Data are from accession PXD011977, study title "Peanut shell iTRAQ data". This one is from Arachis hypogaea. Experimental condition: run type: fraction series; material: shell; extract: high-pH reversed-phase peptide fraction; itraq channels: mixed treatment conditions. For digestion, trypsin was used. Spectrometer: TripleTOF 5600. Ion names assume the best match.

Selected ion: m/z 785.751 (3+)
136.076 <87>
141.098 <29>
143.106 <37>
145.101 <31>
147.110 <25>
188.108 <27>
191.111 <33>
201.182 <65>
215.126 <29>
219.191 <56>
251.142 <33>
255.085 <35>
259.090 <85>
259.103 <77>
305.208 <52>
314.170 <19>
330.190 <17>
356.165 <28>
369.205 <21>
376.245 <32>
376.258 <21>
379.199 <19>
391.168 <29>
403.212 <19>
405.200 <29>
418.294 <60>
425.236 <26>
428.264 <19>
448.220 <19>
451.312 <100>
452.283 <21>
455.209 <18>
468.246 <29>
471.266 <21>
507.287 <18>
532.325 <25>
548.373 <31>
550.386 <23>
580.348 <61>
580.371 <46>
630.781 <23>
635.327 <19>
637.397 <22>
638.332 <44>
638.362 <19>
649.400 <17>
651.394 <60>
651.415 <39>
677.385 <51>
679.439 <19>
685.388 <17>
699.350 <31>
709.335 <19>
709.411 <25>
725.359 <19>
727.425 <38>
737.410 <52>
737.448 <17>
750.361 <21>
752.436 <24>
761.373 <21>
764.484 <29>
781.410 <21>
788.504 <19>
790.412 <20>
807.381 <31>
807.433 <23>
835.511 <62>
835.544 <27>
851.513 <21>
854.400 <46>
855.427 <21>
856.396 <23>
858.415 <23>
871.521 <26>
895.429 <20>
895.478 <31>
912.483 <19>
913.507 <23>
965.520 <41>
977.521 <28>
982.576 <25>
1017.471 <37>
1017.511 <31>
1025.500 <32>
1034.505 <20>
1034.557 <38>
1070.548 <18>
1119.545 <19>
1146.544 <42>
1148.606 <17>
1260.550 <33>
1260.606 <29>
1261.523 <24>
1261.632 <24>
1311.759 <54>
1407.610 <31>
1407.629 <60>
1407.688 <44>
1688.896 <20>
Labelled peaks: 136.076 (immonium Y), 451.312 (y1), 452.283 (b1), 580.371 (y2), 651.394 (y3), 725.359 (b4), 764.484 (y4), 807.433 (y11-NH3++), 835.511 (y5), 854.400 (b5), 1017.471 (b6), 1146.544 (b7), 1260.550 (b8), 1407.629 (b9)
Possible peptides: {"[iTRAQ8plex]-FSGEEYENFIALAEK[iTRAQ8plex]": 0.99}
Modifications: an iTRAQ 8-plex tag on the N-terminus and an iTRAQ 8-plex tag on K15; Formula: C94[13C]14H163N23[15N]2O33; Intensity explained: 21%; Backbone bonds with an ion: 12 of 14; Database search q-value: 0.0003; Protein's organism: Arachis hypogaea; Neutral mass: 2354.231 Da; Residues whose order the peaks leave open: S2-E4